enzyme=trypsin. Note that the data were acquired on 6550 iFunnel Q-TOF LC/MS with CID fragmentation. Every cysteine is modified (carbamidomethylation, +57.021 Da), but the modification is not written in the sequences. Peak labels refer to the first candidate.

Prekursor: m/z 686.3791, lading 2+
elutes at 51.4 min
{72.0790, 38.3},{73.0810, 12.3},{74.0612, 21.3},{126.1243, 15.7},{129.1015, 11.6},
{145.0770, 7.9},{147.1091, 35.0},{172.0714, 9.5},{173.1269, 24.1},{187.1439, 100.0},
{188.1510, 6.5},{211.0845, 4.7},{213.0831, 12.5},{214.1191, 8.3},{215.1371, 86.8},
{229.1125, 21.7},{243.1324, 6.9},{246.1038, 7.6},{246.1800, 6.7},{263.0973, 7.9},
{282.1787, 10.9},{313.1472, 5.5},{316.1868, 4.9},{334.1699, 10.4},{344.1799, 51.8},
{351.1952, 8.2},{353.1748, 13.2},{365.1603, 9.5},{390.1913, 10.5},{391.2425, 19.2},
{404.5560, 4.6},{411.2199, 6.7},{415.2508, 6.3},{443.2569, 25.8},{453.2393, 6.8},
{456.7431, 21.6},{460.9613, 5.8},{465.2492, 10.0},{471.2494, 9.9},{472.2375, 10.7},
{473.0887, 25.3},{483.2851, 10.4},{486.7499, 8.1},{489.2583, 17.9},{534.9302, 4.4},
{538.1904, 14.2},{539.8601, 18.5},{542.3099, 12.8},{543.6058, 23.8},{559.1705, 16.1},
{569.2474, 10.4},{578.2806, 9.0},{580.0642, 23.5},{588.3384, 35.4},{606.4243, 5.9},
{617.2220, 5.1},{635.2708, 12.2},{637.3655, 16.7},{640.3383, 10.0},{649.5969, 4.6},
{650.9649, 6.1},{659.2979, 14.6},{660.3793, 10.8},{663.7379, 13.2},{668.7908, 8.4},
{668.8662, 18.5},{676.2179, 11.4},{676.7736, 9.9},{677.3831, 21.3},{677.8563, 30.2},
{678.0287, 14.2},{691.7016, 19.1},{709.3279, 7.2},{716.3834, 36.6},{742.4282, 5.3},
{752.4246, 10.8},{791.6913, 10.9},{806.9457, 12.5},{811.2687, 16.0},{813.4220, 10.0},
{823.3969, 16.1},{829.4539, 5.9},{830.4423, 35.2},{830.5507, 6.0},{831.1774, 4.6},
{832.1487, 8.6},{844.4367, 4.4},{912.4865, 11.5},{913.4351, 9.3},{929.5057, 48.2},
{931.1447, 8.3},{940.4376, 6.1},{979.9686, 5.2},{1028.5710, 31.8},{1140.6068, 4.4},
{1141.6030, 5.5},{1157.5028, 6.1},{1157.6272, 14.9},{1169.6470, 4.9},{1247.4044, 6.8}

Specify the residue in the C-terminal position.
K (lysine).

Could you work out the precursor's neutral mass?
1370.744 Da, i.e. (m/z − 1.00728) × 2.

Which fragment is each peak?
| m/z | ion |
|---|---|
| 246.1800 | y2 +VK |
| 489.2583 | y4 +NE |
| 588.3384 | y5 +V |
| 716.3834 | y7 +GA |
| 830.4423 | y8 +N |
| 929.5057 | y9 +V |
| 465.2492 | y9++ |
| 1028.5710 | y10 +V |
| 1157.6272 | y11 +E |
| 215.1371 | b2 +TL |
| 344.1799 | b3 +E |
| 443.2569 | b4 +V |
| 542.3099 | b5 +V |
| 129.1015 | y1-H2O |
| 471.2494 | y4-H2O |
| 472.2375 | y4-NH3 |
| 813.4220 | y8-NH3 |
| 912.4865 | y9-NH3 |
| 456.7431 | y9-NH3++ |
| 1140.6068 | y11-NH3 |
| 74.0612 | a1 |
| 187.1439 | a2 |
| 316.1868 | a3 |
| 415.2508 | a4 |
| 677.3831 | parent-H2O++ |
| 677.8563 | parent-NH3++ |
| 172.0714 | int NG |
| 214.1191 | int VN |
| 243.1324 | int LE |
| 72.0790 | immonium V |
| 1141.6030 | y11-NH3 iso1 |

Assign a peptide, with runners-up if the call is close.
TLEVVNGAVNEVK
Posterior probability: 0.99

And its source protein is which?
Peroxisomal and mitochondrial division factor 2 (L484_021397, W9RHF1, Morus notabilis), residues 243 to 255.